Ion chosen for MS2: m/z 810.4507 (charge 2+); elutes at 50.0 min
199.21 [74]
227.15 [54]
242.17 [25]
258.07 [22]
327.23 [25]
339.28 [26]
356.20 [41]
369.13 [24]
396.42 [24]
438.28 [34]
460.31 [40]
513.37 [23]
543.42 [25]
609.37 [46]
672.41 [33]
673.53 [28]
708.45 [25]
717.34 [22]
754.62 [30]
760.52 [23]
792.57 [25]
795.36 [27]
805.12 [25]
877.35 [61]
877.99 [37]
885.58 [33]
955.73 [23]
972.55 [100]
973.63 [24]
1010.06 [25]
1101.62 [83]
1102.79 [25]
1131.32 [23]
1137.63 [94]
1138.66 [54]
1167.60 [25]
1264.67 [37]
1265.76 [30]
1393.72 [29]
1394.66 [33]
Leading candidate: LLEYESGGVLVAIEK - 99%
PTMs: none
Explained intensity: 44%
Bond coverage: 7 of 14
Measured neutral mass: 1618.887 Da
Order taken from the database: G7-V9, L10-V11, A12-K15
Annotation:
972.55,y10
1101.62,y11
199.21,a2
227.15,b2
356.20,b3
460.31,y4
1264.67,y12
885.58,y9
672.41,y6
1265.76,y12 isotope
1393.72,y13
1102.79,y11 isotope
973.63,y10 isotope
717.34,b6-H2O
258.07,y2-H2O

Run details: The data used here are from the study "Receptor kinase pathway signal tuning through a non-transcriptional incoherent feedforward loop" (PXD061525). Species of origin: Arabidopsis thaliana. Sample details: treatment: CLE45 peptide; material: roots; dose: 20 nM; time: 3 h treatment; extract: anti-GFP immunoprecipitate, gel lane 15-250 kDa. The proteins underwent trypsin digestion. The instrument used was Orbitrap Fusion. MS2 resolution: low (0.5 m/z tolerance).